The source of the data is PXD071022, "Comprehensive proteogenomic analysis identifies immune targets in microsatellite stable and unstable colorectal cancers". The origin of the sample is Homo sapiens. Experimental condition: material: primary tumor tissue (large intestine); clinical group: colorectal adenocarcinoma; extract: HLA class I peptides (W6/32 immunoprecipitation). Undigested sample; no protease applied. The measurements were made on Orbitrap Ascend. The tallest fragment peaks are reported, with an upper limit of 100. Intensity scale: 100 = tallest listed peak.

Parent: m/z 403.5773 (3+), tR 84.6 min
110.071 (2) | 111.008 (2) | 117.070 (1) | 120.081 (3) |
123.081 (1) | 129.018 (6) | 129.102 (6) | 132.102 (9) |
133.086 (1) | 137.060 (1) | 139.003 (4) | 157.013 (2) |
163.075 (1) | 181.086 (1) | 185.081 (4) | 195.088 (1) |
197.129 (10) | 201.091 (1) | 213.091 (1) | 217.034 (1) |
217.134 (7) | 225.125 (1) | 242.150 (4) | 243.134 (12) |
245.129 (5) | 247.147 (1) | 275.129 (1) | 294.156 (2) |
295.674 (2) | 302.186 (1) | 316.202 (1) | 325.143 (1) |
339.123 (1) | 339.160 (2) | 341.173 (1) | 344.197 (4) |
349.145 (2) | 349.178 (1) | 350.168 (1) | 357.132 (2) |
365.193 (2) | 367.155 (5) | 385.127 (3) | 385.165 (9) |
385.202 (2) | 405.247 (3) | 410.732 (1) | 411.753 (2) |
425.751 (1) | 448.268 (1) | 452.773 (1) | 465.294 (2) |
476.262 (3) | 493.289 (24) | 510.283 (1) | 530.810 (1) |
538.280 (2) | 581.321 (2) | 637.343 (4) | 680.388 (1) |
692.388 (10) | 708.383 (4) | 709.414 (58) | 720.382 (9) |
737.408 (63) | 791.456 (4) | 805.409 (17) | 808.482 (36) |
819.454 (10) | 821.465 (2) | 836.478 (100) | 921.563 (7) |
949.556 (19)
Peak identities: {"132.102": "y1", "493.289": "b5", "247.147": "b5(2+)", "295.674": "b6(2+)", "737.408": "b7", "836.478": "b8", "949.556": "b9", "242.150": "y2-H2O", "243.134": "y2-NH3", "476.262": "b5-NH3", "720.382": "b7-NH3", "819.454": "b8-NH3", "465.294": "a5", "709.414": "a7", "808.482": "a8", "921.563": "a9", "195.088": "GH internal", "217.134": "PF-CO internal", "245.129": "PF internal", "294.156": "VGH internal", "344.197": "PFV internal", "365.193": "AVGH internal", "110.071": "Imm-H", "120.081": "Imm-F"}
Candidate peptides:
1. KAVGHPFVIQL	0.99
Modifications: none
Monoisotopic mass: 1207.7077 Da
Explained intensity: 73%
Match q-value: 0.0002